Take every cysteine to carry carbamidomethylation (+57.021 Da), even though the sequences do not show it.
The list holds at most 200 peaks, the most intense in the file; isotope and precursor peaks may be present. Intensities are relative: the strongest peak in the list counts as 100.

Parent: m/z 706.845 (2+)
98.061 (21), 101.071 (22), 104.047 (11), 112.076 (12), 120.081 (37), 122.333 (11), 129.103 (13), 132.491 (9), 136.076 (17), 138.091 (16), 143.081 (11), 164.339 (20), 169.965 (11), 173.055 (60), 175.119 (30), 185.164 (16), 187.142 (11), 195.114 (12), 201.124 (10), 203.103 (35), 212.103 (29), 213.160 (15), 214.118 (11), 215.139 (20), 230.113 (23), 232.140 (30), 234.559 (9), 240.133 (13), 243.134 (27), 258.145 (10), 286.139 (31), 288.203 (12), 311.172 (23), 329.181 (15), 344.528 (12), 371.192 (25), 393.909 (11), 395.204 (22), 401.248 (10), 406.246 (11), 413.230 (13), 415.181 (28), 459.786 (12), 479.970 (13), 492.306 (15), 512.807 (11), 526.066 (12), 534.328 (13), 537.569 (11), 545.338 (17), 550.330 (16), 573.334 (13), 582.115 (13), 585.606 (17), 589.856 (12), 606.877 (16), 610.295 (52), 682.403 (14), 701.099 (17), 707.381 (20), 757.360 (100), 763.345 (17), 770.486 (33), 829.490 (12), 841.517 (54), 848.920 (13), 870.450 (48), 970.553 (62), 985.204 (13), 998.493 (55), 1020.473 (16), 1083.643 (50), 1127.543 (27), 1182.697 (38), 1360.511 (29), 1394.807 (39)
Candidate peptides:
- (carb)-ELEQLFSQYGR, highly likely, 90%
Molecular formula: C62H93N17O21
Monoisotopic mass: 1411.6732 Da
Explained intensity: 35%
Order taken from the database: S7-Q8
Peak assignments:
757.360 y6
173.055 b1
998.493 y8
610.295 y5
870.450 y7
120.081 immonium F
286.139 b2
175.119 y1
232.140 y2
415.181 b3
1127.543 y9
371.192 int LEQ
395.204 y3
101.071 immonium Q
136.076 immonium Y
258.145 a2

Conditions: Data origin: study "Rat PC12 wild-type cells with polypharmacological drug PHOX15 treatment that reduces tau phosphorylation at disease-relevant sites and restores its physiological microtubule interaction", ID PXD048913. Sampled organism(s): Rattus norvegicus. Protein cleavage by trypsin. Measurements were performed with Q Exactive as the instrument.